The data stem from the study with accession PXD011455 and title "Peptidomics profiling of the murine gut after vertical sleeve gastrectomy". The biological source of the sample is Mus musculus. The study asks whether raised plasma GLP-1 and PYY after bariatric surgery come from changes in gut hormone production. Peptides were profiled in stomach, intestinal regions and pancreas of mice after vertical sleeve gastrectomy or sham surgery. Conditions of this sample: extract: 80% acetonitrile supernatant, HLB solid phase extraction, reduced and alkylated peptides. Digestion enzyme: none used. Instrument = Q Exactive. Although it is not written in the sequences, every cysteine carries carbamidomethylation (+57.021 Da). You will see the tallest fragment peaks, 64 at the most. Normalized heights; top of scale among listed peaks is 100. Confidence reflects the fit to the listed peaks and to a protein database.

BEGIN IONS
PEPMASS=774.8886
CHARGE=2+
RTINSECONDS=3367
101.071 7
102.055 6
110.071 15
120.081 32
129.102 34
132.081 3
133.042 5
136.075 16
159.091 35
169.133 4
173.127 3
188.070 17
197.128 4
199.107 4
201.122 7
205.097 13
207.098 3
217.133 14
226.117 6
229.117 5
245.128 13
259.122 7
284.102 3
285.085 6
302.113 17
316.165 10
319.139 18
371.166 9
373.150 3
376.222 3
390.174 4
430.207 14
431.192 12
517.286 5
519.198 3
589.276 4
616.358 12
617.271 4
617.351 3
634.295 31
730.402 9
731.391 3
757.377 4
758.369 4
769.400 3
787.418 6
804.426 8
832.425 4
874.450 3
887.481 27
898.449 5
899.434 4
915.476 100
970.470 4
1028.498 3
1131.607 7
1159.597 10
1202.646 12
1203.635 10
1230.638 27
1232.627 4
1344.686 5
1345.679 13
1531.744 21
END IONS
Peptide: FRNVVNGQPFANW
Reliability: 99%
Chemical formula: C72H101N21O18
Bonds covered: 8 of 12
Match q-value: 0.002
Measured neutral mass: 1547.763 Da
Labelled peaks:
915.476,b8
159.091,immonium W
120.081,immonium F
634.295,y5
887.481,a8
1230.638,b11
319.139,y2
302.113,y2-NH3
430.207,internal-GQPF
217.133,internal-PF-CO
205.097,y1
245.128,internal-PF
1202.646,a11
616.358,b5
1159.597,b10
316.165,internal-PFA
730.402,b6
101.071,immonium Q
1131.607,a10
787.418,b7
226.117,internal-QP
898.449,b8-NH3
1344.686,b12
517.286,b4
390.174,y3
617.271,y5-NH3
769.400,b7-H2O
373.150,y3-NH3